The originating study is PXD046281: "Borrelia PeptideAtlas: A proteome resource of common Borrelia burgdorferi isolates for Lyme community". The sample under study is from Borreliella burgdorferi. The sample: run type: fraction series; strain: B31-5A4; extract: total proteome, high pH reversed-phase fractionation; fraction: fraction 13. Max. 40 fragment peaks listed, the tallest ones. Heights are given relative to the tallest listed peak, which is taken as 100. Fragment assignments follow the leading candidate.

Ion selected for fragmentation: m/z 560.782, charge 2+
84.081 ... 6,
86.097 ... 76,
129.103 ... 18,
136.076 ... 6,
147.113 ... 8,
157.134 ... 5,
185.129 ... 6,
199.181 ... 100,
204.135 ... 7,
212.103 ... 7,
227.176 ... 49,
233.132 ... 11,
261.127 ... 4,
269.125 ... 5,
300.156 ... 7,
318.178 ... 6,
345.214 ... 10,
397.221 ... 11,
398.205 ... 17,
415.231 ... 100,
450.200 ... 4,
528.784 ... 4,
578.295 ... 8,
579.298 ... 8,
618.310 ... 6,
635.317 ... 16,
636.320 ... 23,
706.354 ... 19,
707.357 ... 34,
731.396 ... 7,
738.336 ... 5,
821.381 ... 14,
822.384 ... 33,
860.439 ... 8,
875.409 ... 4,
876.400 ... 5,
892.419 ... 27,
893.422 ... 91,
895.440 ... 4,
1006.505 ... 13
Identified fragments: y(1)+ +K 147.113, y(3)+ +PT 345.214, y(6)+ +DGT 618.310, y(7)+ +L 731.396, y(8)+ +E 860.439, b(2)+ +M(ox)L 261.127, y(1)-H2O+ 129.103, a(2)+ 233.132, prec-CH4SO++ 528.784, imm(K-NH3) 84.081, imm(L/I) 86.097
Top candidate: M(ox)LELDGTPTK
Confidence in the match: very high
PTMs: oxidation on M1
Matched intensity: 20%
Neutral mass: 1119.549 Da